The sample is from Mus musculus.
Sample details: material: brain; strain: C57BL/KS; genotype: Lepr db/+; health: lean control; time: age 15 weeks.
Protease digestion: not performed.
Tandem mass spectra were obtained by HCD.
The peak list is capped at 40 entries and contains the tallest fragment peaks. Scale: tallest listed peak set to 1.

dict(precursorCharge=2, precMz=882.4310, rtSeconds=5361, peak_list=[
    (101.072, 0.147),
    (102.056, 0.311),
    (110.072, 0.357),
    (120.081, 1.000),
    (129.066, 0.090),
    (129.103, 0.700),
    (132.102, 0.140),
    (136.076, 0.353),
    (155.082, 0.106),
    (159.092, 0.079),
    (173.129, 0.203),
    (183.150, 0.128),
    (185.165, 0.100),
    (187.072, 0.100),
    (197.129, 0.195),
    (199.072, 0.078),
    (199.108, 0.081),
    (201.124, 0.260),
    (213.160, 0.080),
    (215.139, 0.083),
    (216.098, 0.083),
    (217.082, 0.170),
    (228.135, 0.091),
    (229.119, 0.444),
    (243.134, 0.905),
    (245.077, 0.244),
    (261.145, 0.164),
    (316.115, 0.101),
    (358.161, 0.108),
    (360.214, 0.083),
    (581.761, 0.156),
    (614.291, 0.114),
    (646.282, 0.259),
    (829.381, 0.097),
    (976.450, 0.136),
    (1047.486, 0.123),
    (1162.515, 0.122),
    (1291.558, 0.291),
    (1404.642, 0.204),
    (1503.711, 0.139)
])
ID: ADRGVDNTFADELVEL (near certain)
Chemical formula: C75H118N20O29 | Precursor mass error: +5.7 ppm | Intensity explained: 69% | Bonds covered: 10 of 15 | Source protein: Complement component 1 Q subcomponent-binding protein, mitochondrial (C1qbp, O35658) | Taxon: Mus musculus | Precursor neutral mass: 1762.847 Da | Residues the ladder does not order: A1-D2, R3-D6, N7-T8
Fragment assignments: Imm-F 120.081; y2-H2O 243.134; int. VE 229.119; Imm-E 102.056; b12 1291.558; int. VE-CO 201.124; b12++ 646.282; int. DE 245.077; b13 1404.642; int. DE-CO 217.082; y2 261.145; b11++ 581.761; y1 132.102; b14 1503.711; b9 976.450; b10 1047.486; b11 1162.515; b6 614.291; int. DEL 358.161; int. ADE 316.115; b2 187.072; int. LV-CO 185.165; b8 829.381; int. NT 216.098; y3 360.214; int. LV 213.160